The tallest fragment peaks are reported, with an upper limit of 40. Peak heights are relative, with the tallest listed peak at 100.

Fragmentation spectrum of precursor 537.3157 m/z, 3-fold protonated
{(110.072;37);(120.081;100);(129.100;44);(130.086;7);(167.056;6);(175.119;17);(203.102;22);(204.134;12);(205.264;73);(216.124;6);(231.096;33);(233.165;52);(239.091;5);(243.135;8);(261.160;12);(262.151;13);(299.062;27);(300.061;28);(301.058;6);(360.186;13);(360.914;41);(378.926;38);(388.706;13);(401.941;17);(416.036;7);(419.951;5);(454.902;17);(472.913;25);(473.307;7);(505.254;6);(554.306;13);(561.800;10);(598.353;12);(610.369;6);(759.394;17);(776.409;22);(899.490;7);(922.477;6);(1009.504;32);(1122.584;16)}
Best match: KGVIEAISTTHIGVGK
Confidence: 90%
Also possible: n/a
PTMs: none
Molecular formula: C71H124N20O22
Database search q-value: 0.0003
Protein match: non-specific serine/threonine protein kinase (PFDSM3638_01835, A0A5C0XTL3)
Taxon: Pyrococcus furiosus
Peak assignments: {"H immonium": 110.072, "y2": 204.134, "b6": 598.353, "y5": 473.307, "y1-NH3": 130.086, "y9": 899.490, "y6": 610.369}

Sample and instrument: Sample origin: Pyrococcus furiosus. His-tag pulldown on MagneHis beads from lysed cells, acetone precipitation, SDS-PAGE with 23 gel slices, in-gel trypsin digestion, C18 nanoLC, Q Exactive HF DDA Top30; Mascot-merged results per lane. Sample details: strain: HisOnly; material: His-tag affinity eluate from cell lysate; genotype: plasmid expressing 6xHis-tag only; treatment: pulldown bait: His-tag only (control); time: 12 hours growth; medium: half-strength SME with yeast extract, peptone, pyruvate; setting: 95 °C, anaerobic. The protease here was trypsin. Instrument of acquisition: Q Exactive HF.